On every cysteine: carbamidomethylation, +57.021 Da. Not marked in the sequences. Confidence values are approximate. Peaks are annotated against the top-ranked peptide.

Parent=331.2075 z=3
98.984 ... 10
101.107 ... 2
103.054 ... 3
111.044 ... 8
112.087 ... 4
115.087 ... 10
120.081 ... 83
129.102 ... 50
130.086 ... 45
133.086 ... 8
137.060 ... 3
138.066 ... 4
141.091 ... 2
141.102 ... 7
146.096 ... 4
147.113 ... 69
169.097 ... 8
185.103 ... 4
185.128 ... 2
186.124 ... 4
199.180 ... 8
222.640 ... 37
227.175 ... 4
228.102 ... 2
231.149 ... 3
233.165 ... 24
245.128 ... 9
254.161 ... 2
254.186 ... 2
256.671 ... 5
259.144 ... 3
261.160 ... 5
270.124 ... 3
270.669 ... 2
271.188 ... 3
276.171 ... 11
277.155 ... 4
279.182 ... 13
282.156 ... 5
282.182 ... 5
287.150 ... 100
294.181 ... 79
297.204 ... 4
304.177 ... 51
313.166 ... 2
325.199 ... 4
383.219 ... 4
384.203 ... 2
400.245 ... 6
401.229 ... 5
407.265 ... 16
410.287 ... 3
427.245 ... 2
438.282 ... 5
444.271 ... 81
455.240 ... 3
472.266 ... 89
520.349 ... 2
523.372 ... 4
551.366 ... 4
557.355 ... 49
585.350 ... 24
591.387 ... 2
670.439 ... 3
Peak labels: 147.11 is y1 +K, 294.18 is y2 +F, 407.27 is y3 +I, 520.35 is y4 +L, 591.39 is y5 +A, 304.18 is b2 +FR, 401.23 is b3 +P, 472.27 is b4 +A, 585.35 is b5 +L, 129.10 is y1-H2O, 130.09 is y1-NH3, 276.17 is y2-H2O, 277.16 is y2-NH3, 287.15 is b2-NH3, 383.22 is b3-H2O, 384.20 is b3-NH3, 455.24 is b4-NH3, 444.27 is a4, 557.36 is a5, 141.10 is internal PA-CO, 169.10 is internal PA, 185.13 is internal AL, 199.18 is internal LI-CO, 227.18 is internal LI, 233.17 is internal IF-CO, 254.16 is internal RP, 261.16 is internal IF, 282.18 is internal PAL, 325.20 is internal RPA, 438.28 is internal RPAL, 101.11 is imm K, 112.09 is imm R-NH3, 120.08 is imm F
Proposed sequence: FRPALIFK
Certainty: 0.99
Runners-up: none
Modifications: none
Formula: C50H78N12O9
Intensity explained: 83%
Cleavages seen: 6 of 7
Taxon: Drosophila melanogaster
Stretches of unproven order: F1-R2

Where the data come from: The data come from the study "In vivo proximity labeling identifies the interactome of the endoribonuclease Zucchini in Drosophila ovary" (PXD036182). The sample derives from Drosophila melanogaster. TurboID proximity labeling in Drosophila ovaries was used to map the proximal proteome of the piRNA biogenesis endoribonuclease Zucchini (Zuc). Biotinylated peptides from ovaries expressing Zuc-TurboID were compared with a control TurboID construct, here a nuclear export signal (NES) TurboID. Sample conditions: material: ovary; extract: streptavidin-enriched biotinylated peptides. Proteins were subjected to digestion with trypsin. Mass spectrometer Orbitrap Eclipse, fragmentation HCD.